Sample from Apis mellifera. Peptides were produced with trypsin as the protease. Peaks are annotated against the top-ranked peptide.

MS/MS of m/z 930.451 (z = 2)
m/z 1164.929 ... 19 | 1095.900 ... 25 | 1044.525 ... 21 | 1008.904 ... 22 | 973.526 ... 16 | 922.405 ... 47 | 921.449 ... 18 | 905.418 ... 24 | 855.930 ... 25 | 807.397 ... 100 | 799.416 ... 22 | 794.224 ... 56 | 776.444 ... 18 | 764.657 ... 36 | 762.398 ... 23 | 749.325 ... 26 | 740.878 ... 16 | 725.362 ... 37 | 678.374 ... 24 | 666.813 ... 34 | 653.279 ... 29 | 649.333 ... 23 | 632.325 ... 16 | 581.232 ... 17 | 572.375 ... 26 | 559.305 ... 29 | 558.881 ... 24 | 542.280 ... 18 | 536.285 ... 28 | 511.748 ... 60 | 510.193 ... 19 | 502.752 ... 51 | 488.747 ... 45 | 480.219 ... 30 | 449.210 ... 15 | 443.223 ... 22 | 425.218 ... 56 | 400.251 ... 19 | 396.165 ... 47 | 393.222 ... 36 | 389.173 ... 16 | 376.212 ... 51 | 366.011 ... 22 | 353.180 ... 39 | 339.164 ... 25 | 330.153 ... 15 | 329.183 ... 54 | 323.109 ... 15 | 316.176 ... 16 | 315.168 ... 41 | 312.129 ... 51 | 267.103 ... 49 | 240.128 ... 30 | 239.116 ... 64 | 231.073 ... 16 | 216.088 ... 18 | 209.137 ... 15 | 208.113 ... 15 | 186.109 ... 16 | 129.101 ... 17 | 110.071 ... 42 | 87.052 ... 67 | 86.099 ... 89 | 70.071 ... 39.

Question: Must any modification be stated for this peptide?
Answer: No.

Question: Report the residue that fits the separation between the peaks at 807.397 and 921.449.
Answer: The difference is 114.052, which corresponds to asparagine (N), residue mass 114.043.

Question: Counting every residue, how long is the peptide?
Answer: Peptide length = 16 residues.

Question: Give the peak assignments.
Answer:
imm L/I: 86.099
imm H: 110.071
a2: 239.116
b2: 267.103
internal TNV: 315.168
internal TNV isotope: 316.176
internal INT: 329.183
internal LNTN: 443.223
b9-H2O++: 502.752
b4: 510.193
b9++: 511.748
b5: 581.232
b7: 807.397
b15++: 855.930
b8: 921.449

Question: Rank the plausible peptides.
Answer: HEENALINTFLNTNVM (confidence 99%)

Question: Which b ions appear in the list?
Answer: b2, b4, b5, b7, b8, b9 and b15.

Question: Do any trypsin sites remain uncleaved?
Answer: There are none.

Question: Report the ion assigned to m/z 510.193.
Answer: The ion b4 accounts for m/z 510.193: the first 4 residues (HEEN), charge 1+.

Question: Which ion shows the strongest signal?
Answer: At m/z 807.397: b7, corresponding to the first 7 residues (HEENALI), charge 1+.